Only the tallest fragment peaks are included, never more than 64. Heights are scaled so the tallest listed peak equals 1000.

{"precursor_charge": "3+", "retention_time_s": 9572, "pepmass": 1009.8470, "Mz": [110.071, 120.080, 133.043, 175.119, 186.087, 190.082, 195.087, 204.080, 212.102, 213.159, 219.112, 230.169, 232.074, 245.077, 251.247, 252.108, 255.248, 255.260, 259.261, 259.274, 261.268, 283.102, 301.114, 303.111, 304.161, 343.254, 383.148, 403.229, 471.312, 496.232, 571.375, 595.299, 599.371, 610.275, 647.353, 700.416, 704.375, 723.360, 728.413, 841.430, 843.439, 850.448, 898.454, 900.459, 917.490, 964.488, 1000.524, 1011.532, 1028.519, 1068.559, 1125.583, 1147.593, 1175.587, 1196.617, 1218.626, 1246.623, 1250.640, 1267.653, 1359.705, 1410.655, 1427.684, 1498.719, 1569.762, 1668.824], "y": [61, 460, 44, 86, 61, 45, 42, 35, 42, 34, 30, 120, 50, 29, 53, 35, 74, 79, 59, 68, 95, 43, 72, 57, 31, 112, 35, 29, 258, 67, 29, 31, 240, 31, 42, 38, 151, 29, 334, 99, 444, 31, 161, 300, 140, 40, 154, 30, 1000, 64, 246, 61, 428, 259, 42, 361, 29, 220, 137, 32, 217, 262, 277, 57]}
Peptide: (tmt)-LQQEDGQFALVAAC(cam)AAGGIGHGMLVER
Confidence: 99%
Mods: a TMT 6/10/11-plex tag on the N-terminus and carbamidomethylation on C14 | Calculated mass: 3026.5269 Da | Mass error: -2.6 ppm | Explained intensity: 89% | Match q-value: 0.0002 | Observed mass: 3026.519 Da | Order taken from the database: M23-L24
Annotation: {"H immonium": 110.071, "F immonium": 120.080, "C(cam) immonium": 133.043, "y1": 175.119, "int. GQ": 186.087, "int. GH": 195.087, "int. AC(cam)-CO": 204.080, "int. LV": 213.159, "int. FA": 219.112, "whole tag": 230.169, "int. AC(cam)": 232.074, "int. ED": 245.077, "int. GHG": 252.108, "int. DGQ": 301.114, "int. AAC(cam)": 303.111, "y2": 304.161, "b1": 343.254, "int. GHGM": 383.148, "y3": 403.229, "b2": 471.312, "a3": 571.375, "b3": 599.371, "y5": 647.353, "a4": 700.416, "y6": 704.375, "b4": 728.413, "y7": 841.430, "b5": 843.439, "y8": 898.454, "b6": 900.459, "a7": 1000.524, "y9": 1011.532, "b7": 1028.519, "y10": 1068.559, "y11": 1125.583, "a8": 1147.593, "b8": 1175.587, "y12": 1196.617, "a9": 1218.626, "b9": 1246.623, "y13": 1267.653, "b10": 1359.705, "y14-NH3": 1410.655, "y14": 1427.684, "y15": 1498.719, "y16": 1569.762, "y17": 1668.824}

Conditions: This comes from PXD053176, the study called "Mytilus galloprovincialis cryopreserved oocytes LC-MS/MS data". The sample was obtained from Mytilus galloprovincialis. The sample: material: oocytes; multiplexed conditions: seawater control, DMSO 1.5 M, ethylene glycol 1.5 M, each cryoprotectant with flash freezing or monitored slow freezing; fraction: 5. Digestion: trypsin. Note that the instrument was LTQ Orbitrap Elite.